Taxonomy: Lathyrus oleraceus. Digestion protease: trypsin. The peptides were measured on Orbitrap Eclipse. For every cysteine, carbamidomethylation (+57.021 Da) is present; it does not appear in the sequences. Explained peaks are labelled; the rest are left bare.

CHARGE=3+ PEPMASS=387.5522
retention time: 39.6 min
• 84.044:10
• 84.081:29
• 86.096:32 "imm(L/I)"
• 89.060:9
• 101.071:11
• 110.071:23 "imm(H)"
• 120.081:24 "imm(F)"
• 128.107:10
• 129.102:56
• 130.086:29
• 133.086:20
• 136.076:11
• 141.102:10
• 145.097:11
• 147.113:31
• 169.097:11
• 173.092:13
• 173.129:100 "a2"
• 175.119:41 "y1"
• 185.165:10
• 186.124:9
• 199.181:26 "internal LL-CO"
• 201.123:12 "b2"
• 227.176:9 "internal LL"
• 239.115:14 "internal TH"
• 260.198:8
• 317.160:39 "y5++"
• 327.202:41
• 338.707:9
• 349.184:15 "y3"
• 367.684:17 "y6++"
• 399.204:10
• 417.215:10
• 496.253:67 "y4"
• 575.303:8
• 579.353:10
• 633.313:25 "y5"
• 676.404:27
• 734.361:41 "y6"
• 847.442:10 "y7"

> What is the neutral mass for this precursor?
Evaluating 3 × (m/z − 1.00728) gives 1159.635 Da.

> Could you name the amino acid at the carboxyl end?
Arginine, R.

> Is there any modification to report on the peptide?
Nope.

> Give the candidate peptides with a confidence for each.
TVLLTHFSSR [secure, 99%]

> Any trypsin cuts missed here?
No missed sites.

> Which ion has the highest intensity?
Assignment for m/z 173.129: a2, i.e. the first 2 residues (TV), charge 1+, minus CO.

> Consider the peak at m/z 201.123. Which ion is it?
The peak at m/z 201.123 is b2: the first 2 residues (TV), charge 1+.